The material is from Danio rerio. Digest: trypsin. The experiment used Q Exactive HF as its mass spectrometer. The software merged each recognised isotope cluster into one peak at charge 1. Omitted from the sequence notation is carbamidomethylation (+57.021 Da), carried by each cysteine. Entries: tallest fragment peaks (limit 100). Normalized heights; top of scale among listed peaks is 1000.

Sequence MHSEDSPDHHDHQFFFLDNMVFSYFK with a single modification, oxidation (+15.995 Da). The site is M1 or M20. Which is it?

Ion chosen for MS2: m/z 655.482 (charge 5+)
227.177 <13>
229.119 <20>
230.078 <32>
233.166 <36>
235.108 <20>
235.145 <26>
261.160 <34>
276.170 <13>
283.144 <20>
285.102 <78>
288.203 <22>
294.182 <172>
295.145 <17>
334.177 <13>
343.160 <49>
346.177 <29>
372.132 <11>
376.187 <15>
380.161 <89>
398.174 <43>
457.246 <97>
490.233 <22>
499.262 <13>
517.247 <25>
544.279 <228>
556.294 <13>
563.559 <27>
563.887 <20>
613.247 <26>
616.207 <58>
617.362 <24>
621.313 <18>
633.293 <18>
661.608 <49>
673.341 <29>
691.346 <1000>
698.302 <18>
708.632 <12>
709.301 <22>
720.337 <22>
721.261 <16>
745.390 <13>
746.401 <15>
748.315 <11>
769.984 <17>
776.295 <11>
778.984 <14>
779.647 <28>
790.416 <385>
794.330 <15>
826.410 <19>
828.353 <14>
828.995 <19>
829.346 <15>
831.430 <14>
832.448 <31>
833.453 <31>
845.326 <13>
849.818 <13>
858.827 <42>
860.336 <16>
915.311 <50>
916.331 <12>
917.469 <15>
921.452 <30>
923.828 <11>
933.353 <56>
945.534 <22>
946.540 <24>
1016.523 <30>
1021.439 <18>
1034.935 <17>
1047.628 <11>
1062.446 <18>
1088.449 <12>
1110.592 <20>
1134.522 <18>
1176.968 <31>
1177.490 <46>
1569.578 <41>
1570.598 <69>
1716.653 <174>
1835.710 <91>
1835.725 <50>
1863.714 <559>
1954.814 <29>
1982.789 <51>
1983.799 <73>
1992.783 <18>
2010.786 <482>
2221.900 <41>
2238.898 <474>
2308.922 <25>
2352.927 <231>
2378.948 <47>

Checked against b15 at 1863.714, b16 at 2010.786 and b18 at 2238.898: M1 fits, no fit for M20. The modification resides on M1; written in full, M[Oxidation]HSEDSPDHHDHQFFFLDNMVFSYFK.

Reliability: fairly high
Assigned peaks: 229.119 is LD internal; 230.078 is DN internal; 233.166 is FL-28 internal; 235.108 is FS internal; 261.160 is FL internal; 276.170 is y2-18; 285.102 is b2; 294.182 is y2; 295.145 is FF internal; 334.177 is VFS internal; 343.160 is LDN internal; 346.177 is y5^2; 372.132 is b3; 376.187 is FLD internal; 380.161 is FSY-18 internal; 398.174 is FSY internal; 457.246 is y3; 490.233 is FLDN internal; 544.279 is y4; 616.207 is b5; 673.341 is y5-18; 691.346 is y5; 708.632 is b17^3; 721.261 is b12^2; 776.295 is b13-18^2; 790.416 is y6; 849.818 is b14-18^2; 858.827 is b14^2; 915.311 is b8; 921.452 is y7; 1062.446 is b17^2; 1176.968 is b19^2; 1569.578 is b13; 1716.653 is b14; 1835.725 is a15; 1863.714 is b15; 1982.789 is a16; 1983.799 is a16 13C; 1992.783 is b16-18; 2010.786 is b16; 2221.900 is b18-17; 2238.898 is b18; 2352.927 is b19